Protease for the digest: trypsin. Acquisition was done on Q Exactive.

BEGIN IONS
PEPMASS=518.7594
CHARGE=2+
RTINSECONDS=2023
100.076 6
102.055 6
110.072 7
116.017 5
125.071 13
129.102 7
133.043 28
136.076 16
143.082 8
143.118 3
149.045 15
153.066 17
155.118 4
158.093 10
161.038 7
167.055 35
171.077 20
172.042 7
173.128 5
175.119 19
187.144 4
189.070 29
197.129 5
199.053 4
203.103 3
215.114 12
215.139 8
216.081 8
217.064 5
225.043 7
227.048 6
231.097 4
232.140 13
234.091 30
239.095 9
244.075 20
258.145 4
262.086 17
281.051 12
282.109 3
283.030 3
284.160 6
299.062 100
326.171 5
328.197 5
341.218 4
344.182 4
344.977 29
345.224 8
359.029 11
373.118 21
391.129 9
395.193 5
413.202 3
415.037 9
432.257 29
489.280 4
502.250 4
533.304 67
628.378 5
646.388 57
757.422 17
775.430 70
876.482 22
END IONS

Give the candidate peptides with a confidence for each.
C[Carbamidomethyl]TELTSIGR
Posterior probability: 0.99

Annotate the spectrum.
E immonium (102.06); a1 (133.04); y1-NH3 (158.09); y1 (175.12); internal LT-CO (187.14); internal LT-H2O (197.13); internal TE-CO (203.10); y2-NH3 (215.11); internal LT (215.14); internal TE (231.10); y2 (232.14); a2 (234.09); b2-H2O (244.08); internal SIG (258.15); b2 (262.09); internal TEL-H2O (326.17); y3-NH3 (328.20); internal TEL (344.18); y3 (345.22); b3-H2O (373.12); b3 (391.13); y4 (432.26); y5 (533.30); y6-H2O (628.38); y6 (646.39); y7-H2O (757.42); y7 (775.43); y8 (876.48)

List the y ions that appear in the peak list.
y1, y2, y3, y4, y5, y6, y7 and y8.

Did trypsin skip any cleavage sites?
No.